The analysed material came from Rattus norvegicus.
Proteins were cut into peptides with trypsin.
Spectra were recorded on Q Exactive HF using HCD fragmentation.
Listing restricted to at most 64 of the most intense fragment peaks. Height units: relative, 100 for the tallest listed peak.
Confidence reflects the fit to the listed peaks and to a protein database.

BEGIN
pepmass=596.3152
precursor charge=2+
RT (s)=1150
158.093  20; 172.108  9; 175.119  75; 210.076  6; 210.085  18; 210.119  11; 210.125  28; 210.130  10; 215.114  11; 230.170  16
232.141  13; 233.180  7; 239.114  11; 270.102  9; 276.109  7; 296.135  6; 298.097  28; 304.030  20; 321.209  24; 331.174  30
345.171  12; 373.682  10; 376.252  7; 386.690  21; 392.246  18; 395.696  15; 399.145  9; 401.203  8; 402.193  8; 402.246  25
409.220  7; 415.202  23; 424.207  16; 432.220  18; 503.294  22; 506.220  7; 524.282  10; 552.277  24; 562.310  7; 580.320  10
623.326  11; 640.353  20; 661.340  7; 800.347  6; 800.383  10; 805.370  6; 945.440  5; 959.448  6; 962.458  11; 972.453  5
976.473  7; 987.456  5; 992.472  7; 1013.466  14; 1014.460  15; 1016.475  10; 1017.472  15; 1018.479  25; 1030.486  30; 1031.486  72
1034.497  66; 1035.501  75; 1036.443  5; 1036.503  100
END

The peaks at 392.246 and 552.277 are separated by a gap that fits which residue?
Spacing 160.031 -> cysteine (C) with carbamidomethylation, residue mass 160.031.

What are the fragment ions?
mz,ion
175.119,y1
232.141,y2
402.246,y4
503.294,y5
640.353,y6
800.383,y7
392.246,b1
552.277,b2
395.696,b4²⁺
424.207,b5²⁺
158.093,y1-NH3
215.114,y2-NH3
623.326,y6-NH3
386.690,b4-H2O²⁺
415.202,b5-H2O²⁺
524.282,a2
661.340,a3
296.135,internal-HTG
399.145,internal-C[Carbamidomethyl]HT
409.220,internal-HTGL

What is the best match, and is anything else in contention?
1. [TMTpro]-SC[Carbamidomethyl]HTGLGR | confident

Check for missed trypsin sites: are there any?
No, none.

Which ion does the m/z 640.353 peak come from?
m/z 640.353 corresponds to y6, i.e. the last 6 residues (HTGLGR), charge 1+.